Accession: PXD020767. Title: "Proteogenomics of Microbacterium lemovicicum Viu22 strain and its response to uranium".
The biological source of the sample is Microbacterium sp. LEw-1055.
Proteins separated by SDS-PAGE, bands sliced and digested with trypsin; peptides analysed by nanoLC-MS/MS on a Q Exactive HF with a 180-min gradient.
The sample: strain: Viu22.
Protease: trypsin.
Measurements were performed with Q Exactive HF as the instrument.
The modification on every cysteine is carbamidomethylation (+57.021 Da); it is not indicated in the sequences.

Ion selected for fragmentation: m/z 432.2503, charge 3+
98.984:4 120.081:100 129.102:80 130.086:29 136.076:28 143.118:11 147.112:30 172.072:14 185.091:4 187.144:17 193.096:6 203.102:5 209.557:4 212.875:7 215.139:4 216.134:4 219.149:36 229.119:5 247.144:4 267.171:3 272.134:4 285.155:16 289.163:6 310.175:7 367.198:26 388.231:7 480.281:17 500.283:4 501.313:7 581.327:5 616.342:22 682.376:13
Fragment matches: y(1)-H2O 129.102, y(1)-NH3 130.086, Imm-Y 136.076, y(1) 147.112, b(2) 216.134, internal NGL 285.155, y(2) 310.175, y(3) 367.198, y(4) 480.281, b(5) 500.283, y(5) 581.327, y(6) 682.376
Assignment: SKNGLLTTLGYK
Confidence: 0.99
PTMs: none; Chemical formula: C58H99N15O18; Matched intensity: 49%; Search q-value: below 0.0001; Order not shown by the fragments: S1-K2, N3-L5
Likely interfering peptide: FVDLVGGR, charge 2, m/z 431.74; its peaks: b(2) 247.144, y(3) 289.163, y(4) 388.231, y(5) 501.313, y(6) 616.342